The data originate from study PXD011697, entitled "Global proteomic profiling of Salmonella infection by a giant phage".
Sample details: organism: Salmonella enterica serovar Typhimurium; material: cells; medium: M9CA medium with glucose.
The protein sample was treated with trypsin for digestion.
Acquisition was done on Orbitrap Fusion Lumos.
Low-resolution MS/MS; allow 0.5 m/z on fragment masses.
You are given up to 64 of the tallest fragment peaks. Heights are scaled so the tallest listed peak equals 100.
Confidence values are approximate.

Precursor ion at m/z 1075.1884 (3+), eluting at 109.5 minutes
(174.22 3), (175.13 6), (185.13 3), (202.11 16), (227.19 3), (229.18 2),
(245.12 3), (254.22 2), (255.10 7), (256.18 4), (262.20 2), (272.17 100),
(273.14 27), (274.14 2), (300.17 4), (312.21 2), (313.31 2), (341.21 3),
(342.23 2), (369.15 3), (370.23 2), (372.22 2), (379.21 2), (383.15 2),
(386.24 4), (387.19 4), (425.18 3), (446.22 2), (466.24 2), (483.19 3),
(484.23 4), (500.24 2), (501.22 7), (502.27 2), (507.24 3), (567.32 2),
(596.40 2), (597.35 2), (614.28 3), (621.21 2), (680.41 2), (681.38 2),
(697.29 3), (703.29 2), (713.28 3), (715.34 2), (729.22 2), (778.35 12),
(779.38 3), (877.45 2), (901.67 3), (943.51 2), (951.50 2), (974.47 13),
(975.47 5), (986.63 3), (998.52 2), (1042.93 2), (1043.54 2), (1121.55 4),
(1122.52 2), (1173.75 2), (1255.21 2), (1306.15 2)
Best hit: NSALDLTYNM[Oxidation]LAVNNDLSHFPVPFFDPR [99%]
Modified residues: oxidation on M10
Theoretical neutral mass: 3222.5444 Da
Precursor mass error: -0.3 ppm
Explained intensity: 64%
Neutral mass: 3222.543 Da
Order not fixed by the main ion series: N1-S2, A3-L4, Y8-L11, A12-V13, N14-H19, P21-V22
Annotation: 175.13 [y1], 272.17 [y2], 387.19 [y3], 341.21 [y5++], 778.35 [y6], 974.47 [y8], 1121.55 [y9], 901.67 [y15++], 986.63 [y17++], 202.11 [b2], 386.24 [b4], 501.22 [b5], 614.28 [b6], 715.34 [b7], 254.22 [y2-H2O], 483.19 [b5-H2O], 484.23 [b5-NH3], 697.29 [b7-H2O], 174.22 [a2], 245.12 [a3], 502.27 [b5 isotope], 779.38 [y6 isotope], 1122.52 [y9 isotope]